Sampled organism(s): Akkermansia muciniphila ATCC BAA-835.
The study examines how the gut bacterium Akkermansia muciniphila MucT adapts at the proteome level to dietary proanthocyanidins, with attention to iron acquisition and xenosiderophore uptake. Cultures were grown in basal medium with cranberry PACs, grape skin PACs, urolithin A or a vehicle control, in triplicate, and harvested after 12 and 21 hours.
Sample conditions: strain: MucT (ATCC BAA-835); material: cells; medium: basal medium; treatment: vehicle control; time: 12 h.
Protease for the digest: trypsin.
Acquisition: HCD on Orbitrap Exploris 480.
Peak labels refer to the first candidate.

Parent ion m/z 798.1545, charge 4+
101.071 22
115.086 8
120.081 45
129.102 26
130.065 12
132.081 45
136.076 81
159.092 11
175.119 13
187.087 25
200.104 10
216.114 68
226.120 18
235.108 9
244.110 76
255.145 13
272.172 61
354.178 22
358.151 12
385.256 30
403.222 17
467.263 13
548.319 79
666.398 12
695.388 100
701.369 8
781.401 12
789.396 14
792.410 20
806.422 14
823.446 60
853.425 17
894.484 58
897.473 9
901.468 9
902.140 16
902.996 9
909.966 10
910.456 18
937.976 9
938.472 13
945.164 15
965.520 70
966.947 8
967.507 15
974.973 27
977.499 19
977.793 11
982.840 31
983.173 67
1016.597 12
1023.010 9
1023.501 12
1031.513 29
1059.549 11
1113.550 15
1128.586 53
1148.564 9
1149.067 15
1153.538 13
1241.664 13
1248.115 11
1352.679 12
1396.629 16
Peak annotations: y1 175.119, y2 272.172, y3 385.256, y4 548.319, y5 695.388, y6 823.446, y7 894.484, y8 965.520, y9 1128.586, y10 1241.664, y24(3+) 982.840, b2 244.110, b3 358.151, b11 1396.629, b16(2+) 974.973, b17(2+) 1031.513, b19(2+) 1148.564, b21(2+) 1248.115, y2-17 255.145, y6-17 806.422, a2 216.114, int AQ 200.104, int PQ 226.120, int YA 235.108, int PQQ 354.178, int PQQL 467.263, immonium Q 101.071, immonium F 120.081, immonium Y 136.076, immonium W 159.092, y24(3+) iso1 983.173, b19(2+) iso1 1149.067
Interpretation: GWNESELNRFYKAPQQLYAAQFYIPR
P(correct): 99%
Could also be: -
Precursor error: +1.8 ppm
Intensity explained: 71%
Backbone bonds with an ion: 13 of 25
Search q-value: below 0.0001
Residues whose order the peaks leave open: G1-W2, E4-Y11, K12-Q16